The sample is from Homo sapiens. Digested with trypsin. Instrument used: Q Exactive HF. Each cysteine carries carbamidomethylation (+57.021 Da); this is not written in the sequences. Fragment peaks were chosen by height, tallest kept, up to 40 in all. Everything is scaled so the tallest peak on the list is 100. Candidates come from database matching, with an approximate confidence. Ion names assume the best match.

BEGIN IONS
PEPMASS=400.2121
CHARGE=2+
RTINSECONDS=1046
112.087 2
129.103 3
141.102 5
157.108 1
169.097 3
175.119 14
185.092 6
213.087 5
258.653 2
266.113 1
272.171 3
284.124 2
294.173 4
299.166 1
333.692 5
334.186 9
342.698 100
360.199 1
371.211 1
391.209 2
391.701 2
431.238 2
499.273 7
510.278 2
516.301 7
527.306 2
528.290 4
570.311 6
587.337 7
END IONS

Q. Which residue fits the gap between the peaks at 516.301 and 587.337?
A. Delta = 71.036; match: alanine (A) (residue mass 71.037).

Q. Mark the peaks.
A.
175.119,y1 +R
516.301,y5
258.653,y5²⁺
587.337,y6 +A
294.173,y6²⁺
342.698,y7²⁺ +P
213.087,b2 +DP
284.124,b3 +A
157.108,y1-H2O
371.211,y3-NH3
499.273,y5-NH3
570.311,y6-NH3
334.186,y7-NH3²⁺
266.113,b3-H2O
185.092,a2
391.209,p-H2O²⁺
391.701,p-NH3²⁺
141.102,internal PA-CO
169.097,internal PA
510.278,internal PAGAGR
112.087,Imm-R-NH3

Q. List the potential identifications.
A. DPAGAGRR
Conf.: 98%

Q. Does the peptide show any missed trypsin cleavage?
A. 1; cleavage was missed after R7.

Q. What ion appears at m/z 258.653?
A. The ion observed at m/z 258.653 is y5²⁺. It represents the last 5 residues (GAGRR), charge 2+.

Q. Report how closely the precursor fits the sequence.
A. The theoretical value, m/z 400.2121, yields a relative error of 0.0 ppm.

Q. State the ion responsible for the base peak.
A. It is y7²⁺ at m/z 342.698: the last 7 residues (PAGAGRR), charge 2+.